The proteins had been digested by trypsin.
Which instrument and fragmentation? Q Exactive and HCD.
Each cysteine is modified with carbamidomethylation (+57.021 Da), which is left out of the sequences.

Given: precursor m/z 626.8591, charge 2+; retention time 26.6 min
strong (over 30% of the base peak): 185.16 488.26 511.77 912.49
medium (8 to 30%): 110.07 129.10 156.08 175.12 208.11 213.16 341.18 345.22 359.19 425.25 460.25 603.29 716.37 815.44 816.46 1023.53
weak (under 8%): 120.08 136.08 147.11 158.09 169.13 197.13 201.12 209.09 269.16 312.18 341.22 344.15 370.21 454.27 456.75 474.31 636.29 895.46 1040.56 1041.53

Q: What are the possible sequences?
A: LVQPVLDNQAR
Match confidence: highly likely
Close rivals: -

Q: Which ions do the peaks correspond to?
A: 912.49 (y8) | 185.16 (a2) | 511.77 (y9-H2O++) | 488.26 (y4) | 175.12 (y1) | 213.16 (b2) | 603.29 (y5) | 716.37 (y6) | 815.44 (y7) | 1023.53 (y9-NH3) | 341.22 (b3) | 169.13 (int PV-CO) | 197.13 (int PV) | 1040.56 (y9) | 456.75 (y8++) | 158.09 (y1-NH3) | 895.46 (y8-NH3)

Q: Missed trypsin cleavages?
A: No site was missed.